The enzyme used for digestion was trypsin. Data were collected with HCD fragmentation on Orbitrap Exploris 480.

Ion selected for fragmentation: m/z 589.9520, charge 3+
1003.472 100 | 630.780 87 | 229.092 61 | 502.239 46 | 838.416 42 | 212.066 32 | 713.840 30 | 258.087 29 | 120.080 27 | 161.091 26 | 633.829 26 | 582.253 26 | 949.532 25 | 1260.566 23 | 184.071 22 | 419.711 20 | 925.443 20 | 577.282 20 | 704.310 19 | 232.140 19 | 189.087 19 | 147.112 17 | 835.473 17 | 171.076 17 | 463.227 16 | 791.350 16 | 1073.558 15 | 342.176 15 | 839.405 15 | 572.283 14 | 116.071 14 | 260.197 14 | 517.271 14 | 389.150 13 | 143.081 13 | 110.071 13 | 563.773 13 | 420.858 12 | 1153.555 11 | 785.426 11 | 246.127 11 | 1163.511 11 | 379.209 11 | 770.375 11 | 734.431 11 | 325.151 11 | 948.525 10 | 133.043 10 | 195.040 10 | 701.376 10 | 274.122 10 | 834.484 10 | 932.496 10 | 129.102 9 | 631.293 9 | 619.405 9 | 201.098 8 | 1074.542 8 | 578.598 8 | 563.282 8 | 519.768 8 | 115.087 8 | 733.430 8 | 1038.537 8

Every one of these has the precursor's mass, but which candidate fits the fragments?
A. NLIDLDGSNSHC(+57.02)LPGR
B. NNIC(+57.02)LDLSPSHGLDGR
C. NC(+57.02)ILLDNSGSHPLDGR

Chosen: B (NNIC(+57.02)LDLSPSHGLDGR).

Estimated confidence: secure, 99%
Annotation:
110.071	immonium H
133.043	immonium C(cam)
201.098	a2
212.066	b2-17
229.092	b2
232.140	y2
325.151	b3-17
342.176	b3
389.150	internal C(+57.02)LD
419.711	y8(2+)
463.227	y9(2+)
517.271	y5
519.768	y10(2+)
577.282	y11(2+)
633.829	y12(2+)
713.840	y13(2+)
770.375	y14(2+)
838.416	y8
925.443	y9
1038.537	y10
1153.555	y11